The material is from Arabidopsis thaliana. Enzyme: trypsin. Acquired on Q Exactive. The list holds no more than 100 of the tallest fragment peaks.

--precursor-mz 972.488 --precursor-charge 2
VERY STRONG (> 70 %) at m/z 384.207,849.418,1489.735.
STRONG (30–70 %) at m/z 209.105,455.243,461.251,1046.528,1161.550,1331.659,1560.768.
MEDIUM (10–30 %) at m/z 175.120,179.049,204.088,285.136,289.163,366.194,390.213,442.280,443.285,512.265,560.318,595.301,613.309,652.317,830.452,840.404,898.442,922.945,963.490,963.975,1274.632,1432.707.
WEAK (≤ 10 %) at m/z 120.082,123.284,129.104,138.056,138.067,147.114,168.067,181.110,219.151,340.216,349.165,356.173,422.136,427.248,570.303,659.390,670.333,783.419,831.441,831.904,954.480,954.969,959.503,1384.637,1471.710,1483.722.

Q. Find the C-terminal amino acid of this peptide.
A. Arginine, written R.

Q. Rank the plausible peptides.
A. VFHAGTGLDSEGNVVATGGR
Confidence in the match: 0.99

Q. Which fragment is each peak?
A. 1489.735 (y16+) | 384.207 (b3+) | 849.418 (y18++) | 1560.768 (y17+) | 1046.528 (y11+) | 1331.659 (y14+) | 209.105 (internal HA) | 455.243 (b4+) | 1161.550 (y12+) | 461.251 (y5+) | 830.452 (y9+) | 1432.707 (y15+) | 840.404 (y18-H2O++) | 963.490 (precursor-H2O++) | 963.975 (precursor-NH3++) | 560.318 (y6+) | 366.194 (b3-H2O+) | 390.213 (y4+) | 1274.632 (y13+) | 898.442 (b9+) | 613.309 (b6+) | 289.163 (y3+) | 512.265 (b5+) | 175.120 (y1+) | 595.301 (b6-H2O+) | 652.317 (b7-H2O+) | 922.945 (y19++) | 285.136 (internal FH) | 427.248 (a4+) | 181.110 (internal HA-CO) | 670.333 (b7+) | 1483.722 (b15+) | 1471.710 (y16-H2O+) | 959.503 (y10+) | 356.173 (internal FHA) | 219.151 (a2+) | 120.082 (immonium F) | 659.390 (y7+) | 783.419 (b8+)